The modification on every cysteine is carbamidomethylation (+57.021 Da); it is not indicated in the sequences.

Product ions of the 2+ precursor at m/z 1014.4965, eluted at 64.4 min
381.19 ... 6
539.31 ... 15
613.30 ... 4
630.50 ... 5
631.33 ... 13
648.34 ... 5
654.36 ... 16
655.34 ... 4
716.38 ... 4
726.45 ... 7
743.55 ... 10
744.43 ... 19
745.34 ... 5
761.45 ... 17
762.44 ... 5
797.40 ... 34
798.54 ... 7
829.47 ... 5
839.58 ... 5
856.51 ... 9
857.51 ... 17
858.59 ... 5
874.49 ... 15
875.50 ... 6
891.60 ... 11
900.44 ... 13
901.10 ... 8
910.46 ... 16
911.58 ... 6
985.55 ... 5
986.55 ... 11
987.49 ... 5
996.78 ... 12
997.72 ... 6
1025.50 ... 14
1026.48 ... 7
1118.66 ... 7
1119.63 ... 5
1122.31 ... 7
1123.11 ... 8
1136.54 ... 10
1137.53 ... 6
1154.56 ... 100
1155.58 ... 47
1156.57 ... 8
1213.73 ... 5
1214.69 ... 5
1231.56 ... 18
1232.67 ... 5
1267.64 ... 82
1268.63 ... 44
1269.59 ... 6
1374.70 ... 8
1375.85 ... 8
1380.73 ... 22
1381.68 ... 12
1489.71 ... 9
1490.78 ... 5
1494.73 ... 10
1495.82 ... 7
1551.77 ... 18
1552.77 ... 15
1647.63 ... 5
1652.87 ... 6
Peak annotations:
381.19  y3 +FSK
539.31  y5 +GT
654.36  y6 +D
797.40  y7 +E(+14.02)
910.46  y8 +I
1025.50  y9 +D
1154.56  y10 +E
1267.64  y11 +I
1380.73  y12 +L
1494.73  y13 +N
1551.77  y14 +G
1652.87  y15 +T
900.44  y16²⁺ +F
648.34  b6
761.45  b7 +L
874.49  b8 +I
1118.66  b10 +ED
1231.56  b11 +I
1374.70  b12 +E(+14.02)
1489.71  b13 +D
1136.54  y10-H2O
891.60  y16-H2O²⁺
631.33  b6-NH3
744.43  b7-NH3
856.51  b8-H2O
857.51  b8-NH3
985.55  b9-H2O
986.55  b9-NH3
1213.73  b11-H2O
655.34  y6 M+1
745.34  b7-NH3 M+1
762.44  b7 M+1
798.54  y7 M+1
858.59  b8-NH3 M+1
875.50  b8 M+1
911.58  y8 M+1
987.49  b9-NH3 M+1
1026.48  y9 M+1
1119.63  b10 M+1
1155.58  y10 M+1
1232.67  b11 M+1
1268.63  y11 M+1
1375.85  b12 M+1
1381.68  y12 M+1
1490.78  b13 M+1
1495.82  y13 M+1
1552.77  y14 M+1
Best hit: LDFTGNLIEDIE(+14.02)DGTFSK
Probability correct: 0.90
Molecular formula: C90H138N20O33; Precursor error: +2.4 ppm; Intensity explained: 87%; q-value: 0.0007; From protein: Mimecan (OGN, P20774); Residues: 148-165; Protein's organism: Homo sapiens; Neutral mass: 2026.978 Da; Stretches of unproven order: L1-D2, G14-T15, F16-K18

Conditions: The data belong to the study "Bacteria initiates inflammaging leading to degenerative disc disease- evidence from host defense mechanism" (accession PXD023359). Sample from Homo sapiens. Proteolysis: trypsin. Instrument: LTQ Orbitrap Velos (fragmentation by CID). The fragment scans are low resolution (about ±0.5 m/z).